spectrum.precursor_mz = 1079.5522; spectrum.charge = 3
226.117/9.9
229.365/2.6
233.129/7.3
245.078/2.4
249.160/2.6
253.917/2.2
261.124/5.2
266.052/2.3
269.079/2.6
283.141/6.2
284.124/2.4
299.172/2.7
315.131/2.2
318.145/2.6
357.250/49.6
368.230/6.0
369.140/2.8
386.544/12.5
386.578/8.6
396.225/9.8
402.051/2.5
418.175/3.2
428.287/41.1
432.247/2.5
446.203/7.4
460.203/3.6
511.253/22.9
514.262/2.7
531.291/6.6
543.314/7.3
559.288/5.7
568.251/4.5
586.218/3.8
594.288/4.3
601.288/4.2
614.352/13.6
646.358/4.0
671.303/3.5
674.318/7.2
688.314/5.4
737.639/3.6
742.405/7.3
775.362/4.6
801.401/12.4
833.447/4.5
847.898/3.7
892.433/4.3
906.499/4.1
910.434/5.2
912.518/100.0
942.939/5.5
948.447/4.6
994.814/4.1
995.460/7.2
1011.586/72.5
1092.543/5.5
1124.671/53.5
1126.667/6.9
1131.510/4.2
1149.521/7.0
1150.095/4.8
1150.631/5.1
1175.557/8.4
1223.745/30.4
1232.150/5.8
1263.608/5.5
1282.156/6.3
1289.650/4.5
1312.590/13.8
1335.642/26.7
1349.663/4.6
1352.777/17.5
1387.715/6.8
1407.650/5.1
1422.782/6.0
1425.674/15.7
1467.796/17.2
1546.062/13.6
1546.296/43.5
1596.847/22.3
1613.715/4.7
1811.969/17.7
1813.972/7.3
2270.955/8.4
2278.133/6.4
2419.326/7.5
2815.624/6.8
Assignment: YPQGIDTYGPGYISKEDEVIVGLQADAPLK (prob. 0.99)
Modifications: none; Formula: C147H226N34O48; Share of listed intensity explained: 68%; Cleavages seen: 22 of 29; Protein: Formate acetyltransferase (pflB, A0AAE6IX37); Order not fixed by the main ion series: Y1-P2, Q3-G4, P10-G11, S14-K15, G22-L23, P28-K30
Peak assignments: int. PQ at 226.117, a2 at 233.129, int. ED at 245.078, b2 at 261.124, int. PQG at 283.141, int. DAP at 284.124, int. QGI at 299.172, int. QAD at 315.131, int. YGP at 318.145, y3 at 357.250, int. PQGI at 396.225, y4 at 428.287, b4 at 446.203, int. SKED at 460.203, int. PQGID at 511.253, a5 at 531.291, y5 at 543.314, b5 at 559.288, y6 at 614.352, int. PGYISK at 646.358, b6 at 674.318, y7 at 742.405, b7 at 775.362, y17²⁺ at 906.499, y9 at 912.518, b17²⁺ at 942.939, b9 at 995.460, y10 at 1011.586, y11 at 1124.671, b11-H2O at 1131.510, b11 at 1149.521, y22²⁺ at 1150.095, y12 at 1223.745, y24²⁺ at 1282.156, b12 at 1312.590, y13 at 1352.777, y26-NH3²⁺ at 1387.715, b13-H2O at 1407.650, b13 at 1425.674, y14 at 1467.796, y15 at 1596.847, y17 at 1811.969

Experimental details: Recorded for this sample: organism: Treponema phagedenis; material: cell pellet. Protease: trypsin. The mass spectrometer was Q Exactive.